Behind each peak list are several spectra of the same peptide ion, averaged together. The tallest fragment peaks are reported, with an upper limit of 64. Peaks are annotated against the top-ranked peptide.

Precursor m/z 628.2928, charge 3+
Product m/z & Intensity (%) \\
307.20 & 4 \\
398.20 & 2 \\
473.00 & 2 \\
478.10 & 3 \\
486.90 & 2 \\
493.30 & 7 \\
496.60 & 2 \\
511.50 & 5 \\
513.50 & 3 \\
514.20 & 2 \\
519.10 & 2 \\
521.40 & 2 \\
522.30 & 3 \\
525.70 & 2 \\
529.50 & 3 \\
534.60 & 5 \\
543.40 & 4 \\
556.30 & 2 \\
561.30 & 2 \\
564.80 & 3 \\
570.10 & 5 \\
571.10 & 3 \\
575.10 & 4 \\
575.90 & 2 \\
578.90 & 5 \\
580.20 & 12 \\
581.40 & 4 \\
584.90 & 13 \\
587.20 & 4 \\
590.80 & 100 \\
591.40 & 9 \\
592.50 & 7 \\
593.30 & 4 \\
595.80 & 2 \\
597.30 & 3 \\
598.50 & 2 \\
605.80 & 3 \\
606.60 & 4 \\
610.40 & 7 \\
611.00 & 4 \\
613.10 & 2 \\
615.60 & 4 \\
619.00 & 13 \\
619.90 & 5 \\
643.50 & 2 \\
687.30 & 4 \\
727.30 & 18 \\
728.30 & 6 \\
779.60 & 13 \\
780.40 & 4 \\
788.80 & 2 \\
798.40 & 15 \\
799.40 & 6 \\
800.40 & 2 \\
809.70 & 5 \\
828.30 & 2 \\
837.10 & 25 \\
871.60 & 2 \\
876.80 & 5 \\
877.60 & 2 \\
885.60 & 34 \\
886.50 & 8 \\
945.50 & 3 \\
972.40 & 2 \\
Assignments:
ion	m/z
y2	307.20
y5	580.20
y16-H2O³⁺	584.90
y16³⁺	590.80
b6-NH3	591.40
y6	727.30
y6+i	728.30
y14²⁺	779.60
y7	798.40
y7+i	799.40
y15²⁺	837.10
y16²⁺	885.60
y8	945.50
Putative IDs:
1. IPDGKPENSFAFSGEC(+57.02)K - 0.99
Molecular formula: C82H123N21O28S
Intensity explained: 58%
Backbone bonds with an ion: 8 of 16
Source protein: Inorganic pyrophosphatase (ppa1, P19117)
Taxon: Schizosaccharomyces pombe
Order not shown by the fragments: G4-S9, S13-E15, C16-K17

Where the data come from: The sample under study is from Schizosaccharomyces pombe. Fragmentation: CID. Fragment m/z values are accurate only to about 0.5.